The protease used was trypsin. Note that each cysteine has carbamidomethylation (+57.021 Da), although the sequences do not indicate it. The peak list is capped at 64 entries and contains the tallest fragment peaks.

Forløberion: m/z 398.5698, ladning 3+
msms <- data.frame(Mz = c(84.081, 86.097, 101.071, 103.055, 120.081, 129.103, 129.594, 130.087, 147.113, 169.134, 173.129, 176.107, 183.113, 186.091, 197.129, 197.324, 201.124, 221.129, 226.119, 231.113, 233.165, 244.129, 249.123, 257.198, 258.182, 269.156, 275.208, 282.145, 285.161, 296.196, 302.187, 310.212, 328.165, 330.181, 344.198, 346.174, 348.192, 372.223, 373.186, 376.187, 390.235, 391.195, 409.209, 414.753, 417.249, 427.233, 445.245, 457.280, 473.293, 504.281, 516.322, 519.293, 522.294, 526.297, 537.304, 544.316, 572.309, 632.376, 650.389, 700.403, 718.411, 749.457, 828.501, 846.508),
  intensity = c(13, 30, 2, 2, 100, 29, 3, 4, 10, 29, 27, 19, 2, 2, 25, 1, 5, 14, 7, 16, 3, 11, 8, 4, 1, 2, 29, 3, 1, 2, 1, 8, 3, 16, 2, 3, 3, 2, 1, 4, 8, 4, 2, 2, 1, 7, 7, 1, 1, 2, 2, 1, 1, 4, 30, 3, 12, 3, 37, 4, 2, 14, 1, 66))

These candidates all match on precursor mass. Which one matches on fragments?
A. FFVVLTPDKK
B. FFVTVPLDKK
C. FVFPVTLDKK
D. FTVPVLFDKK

D, i.e. FTVPVLFDKK. The b and y ion matches total 3 for A, 3 for B, 3 for C and 13 for D.

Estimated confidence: near certain
What each peak is: 84.081 K-17 immonium, 86.097 L/I immonium, 120.081 F immonium, 129.103 y1-18, 129.594 y2-17(2+), 130.087 y1-17, 147.113 y1, 169.134 internal-VP-28, 173.129 internal-TV-28, 183.113 internal-TV-18, 197.129 internal-VP, 201.124 internal-TV, 221.129 a2, 231.113 b2-18, 244.129 internal-DK, 249.123 b2, 257.198 y2-18, 258.182 y2-17, 269.156 y4(2+), 275.208 y2, 296.196 internal-VPV, 310.212 internal-PVL, 330.181 b3-18, 348.192 b3, 372.223 y3-18, 376.187 internal-LFD, 390.235 y3, 391.195 internal-FDK, 414.753 y7-18(2+), 417.249 a4, 427.233 b4-18, 445.245 b4, 457.280 internal-PVLF, 473.293 y8(2+), 504.281 internal-LFDK, 516.322 a5, 519.293 y4-18, 537.304 y4, 544.316 b5, 572.309 internal-PVLFD, 632.376 y5-18, 650.389 y5, 700.403 internal-PVLFDK, 749.457 y6, 828.501 y7-18, 846.508 y7